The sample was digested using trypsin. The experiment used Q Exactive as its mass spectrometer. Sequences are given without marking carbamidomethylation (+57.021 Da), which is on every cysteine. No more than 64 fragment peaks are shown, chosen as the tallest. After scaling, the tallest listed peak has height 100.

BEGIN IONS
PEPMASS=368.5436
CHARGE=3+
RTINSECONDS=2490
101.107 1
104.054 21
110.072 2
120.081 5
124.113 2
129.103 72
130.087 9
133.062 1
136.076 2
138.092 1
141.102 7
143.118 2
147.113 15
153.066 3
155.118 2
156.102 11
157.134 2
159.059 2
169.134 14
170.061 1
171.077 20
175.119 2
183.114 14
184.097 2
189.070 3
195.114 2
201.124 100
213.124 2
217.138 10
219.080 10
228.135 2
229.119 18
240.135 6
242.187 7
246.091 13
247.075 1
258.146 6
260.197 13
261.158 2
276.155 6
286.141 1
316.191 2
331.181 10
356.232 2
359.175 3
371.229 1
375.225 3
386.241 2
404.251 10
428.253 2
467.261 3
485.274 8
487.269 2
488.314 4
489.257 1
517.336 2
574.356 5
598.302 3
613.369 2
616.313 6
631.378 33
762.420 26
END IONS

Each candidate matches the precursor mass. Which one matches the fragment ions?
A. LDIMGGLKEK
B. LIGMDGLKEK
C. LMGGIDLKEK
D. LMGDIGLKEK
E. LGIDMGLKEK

It's A: LDIMGGLKEK.

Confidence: very high, 99%
Ion assignments: 147.113 -> y1, 276.155 -> y2, 404.251 -> y3, 517.336 -> y4, 574.356 -> y5, 631.378 -> y6, 316.191 -> y6^2, 762.420 -> y7, 229.119 -> b2, 129.103 -> y1-H2O, 130.087 -> y1-NH3, 258.146 -> y2-H2O, 386.241 -> y3-H2O, 613.369 -> y6-H2O, 201.124 -> a2, 189.070 -> internal-MG, 228.135 -> internal-GGL, 242.187 -> internal-LK, 246.091 -> internal-MGG, 356.232 -> internal-GGLK, 359.175 -> internal-IMGG, 371.229 -> internal-LKE, 428.253 -> internal-GLKE, 101.107 -> immonium K, 104.054 -> immonium M